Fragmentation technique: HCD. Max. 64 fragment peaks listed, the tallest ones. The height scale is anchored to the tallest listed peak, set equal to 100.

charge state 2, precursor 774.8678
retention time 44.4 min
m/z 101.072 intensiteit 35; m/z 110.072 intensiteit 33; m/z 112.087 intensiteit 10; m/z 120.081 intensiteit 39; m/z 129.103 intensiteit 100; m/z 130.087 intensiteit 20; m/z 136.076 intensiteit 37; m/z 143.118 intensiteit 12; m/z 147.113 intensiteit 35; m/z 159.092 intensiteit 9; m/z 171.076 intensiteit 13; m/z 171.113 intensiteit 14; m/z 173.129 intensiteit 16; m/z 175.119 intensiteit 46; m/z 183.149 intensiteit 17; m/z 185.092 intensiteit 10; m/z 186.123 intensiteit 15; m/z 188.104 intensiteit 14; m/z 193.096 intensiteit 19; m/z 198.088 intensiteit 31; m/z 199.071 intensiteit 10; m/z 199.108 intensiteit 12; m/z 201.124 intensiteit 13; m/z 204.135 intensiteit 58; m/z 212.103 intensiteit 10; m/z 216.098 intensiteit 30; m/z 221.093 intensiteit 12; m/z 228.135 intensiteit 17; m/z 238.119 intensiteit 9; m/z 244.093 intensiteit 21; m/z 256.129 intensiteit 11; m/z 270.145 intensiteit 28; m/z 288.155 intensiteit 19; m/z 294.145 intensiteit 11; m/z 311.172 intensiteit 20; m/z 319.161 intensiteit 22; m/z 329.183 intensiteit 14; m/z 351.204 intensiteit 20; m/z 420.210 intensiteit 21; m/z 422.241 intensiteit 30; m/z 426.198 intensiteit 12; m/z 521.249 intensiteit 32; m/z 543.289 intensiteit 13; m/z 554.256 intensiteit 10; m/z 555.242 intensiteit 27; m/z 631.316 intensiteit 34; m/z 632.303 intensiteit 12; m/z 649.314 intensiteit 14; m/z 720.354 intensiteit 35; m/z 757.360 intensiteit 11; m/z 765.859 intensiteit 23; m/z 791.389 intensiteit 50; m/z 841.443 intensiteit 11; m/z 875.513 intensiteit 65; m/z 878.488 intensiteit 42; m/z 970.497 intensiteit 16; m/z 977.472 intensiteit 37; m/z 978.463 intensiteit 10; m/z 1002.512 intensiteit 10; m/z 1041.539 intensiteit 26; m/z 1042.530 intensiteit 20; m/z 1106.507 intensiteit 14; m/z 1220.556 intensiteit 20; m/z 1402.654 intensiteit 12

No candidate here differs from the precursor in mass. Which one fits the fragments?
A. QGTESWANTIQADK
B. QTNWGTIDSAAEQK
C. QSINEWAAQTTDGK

The answer is C.

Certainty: very strong
Interpreted peaks: [(147.113, "y1"), (204.135, "y2"), (319.161, "y3"), (420.210, "y4"), (649.314, "y6"), (720.354, "y7"), (791.389, "y8"), (977.472, "y9"), (1106.507, "y10"), (1220.556, "y11"), (216.098, "b2"), (329.183, "b3"), (129.103, "y1-H2O"), (130.087, "y1-NH3"), (186.123, "y2-H2O"), (1402.654, "y13-H2O"), (198.088, "b2-H2O"), (199.071, "b2-NH3"), (311.172, "b3-H2O"), (426.198, "b4-NH3"), (554.256, "b5-H2O"), (555.242, "b5-NH3"), (101.072, "a1"), (188.104, "a2"), (765.859, "p-H2O++"), (173.129, "internal SI-CO"), (201.124, "internal SI"), (228.135, "internal IN"), (244.093, "internal NE"), (159.092, "W immonium")]